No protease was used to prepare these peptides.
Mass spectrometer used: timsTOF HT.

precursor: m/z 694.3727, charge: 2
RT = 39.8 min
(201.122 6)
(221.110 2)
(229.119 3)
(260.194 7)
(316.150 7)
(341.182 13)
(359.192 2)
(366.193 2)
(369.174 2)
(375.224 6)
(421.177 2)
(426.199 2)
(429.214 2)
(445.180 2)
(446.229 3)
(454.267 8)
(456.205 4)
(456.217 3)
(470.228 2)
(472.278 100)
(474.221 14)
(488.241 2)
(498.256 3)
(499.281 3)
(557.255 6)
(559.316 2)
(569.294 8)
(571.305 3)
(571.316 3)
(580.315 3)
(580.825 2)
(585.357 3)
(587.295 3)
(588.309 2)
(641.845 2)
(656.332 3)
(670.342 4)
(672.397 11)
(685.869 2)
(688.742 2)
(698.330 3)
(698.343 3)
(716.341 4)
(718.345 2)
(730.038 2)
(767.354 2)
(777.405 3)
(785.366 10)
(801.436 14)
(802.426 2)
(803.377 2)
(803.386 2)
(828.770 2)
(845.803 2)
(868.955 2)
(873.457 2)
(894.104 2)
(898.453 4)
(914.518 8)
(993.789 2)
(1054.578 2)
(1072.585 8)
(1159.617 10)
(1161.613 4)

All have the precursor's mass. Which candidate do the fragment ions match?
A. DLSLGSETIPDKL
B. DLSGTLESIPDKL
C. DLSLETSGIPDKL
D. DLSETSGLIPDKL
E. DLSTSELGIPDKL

DLSGTLESIPDKL, listed as B.

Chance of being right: 99%
Assigned peaks: 260.194 -> y2, 375.224 -> y3, 472.278 -> y4, 585.357 -> y5, 672.397 -> y6, 801.436 -> y7, 914.518 -> y8, 1072.585 -> y10, 1159.617 -> y11, 580.315 -> y11(2+), 229.119 -> b2, 316.150 -> b3, 474.221 -> b5, 587.295 -> b6, 716.341 -> b7, 803.377 -> b8, 454.267 -> y4-H2O, 499.281 -> y9-H2O(2+), 1054.578 -> y10-H2O, 571.305 -> y11-H2O(2+), 456.205 -> b5-H2O, 569.294 -> b6-H2O, 698.330 -> b7-H2O, 785.366 -> b8-H2O, 898.453 -> b9-H2O, 201.122 -> a2, 685.869 -> p-NH3(2+), 341.182 -> internal-PDK, 359.192 -> internal-LSGT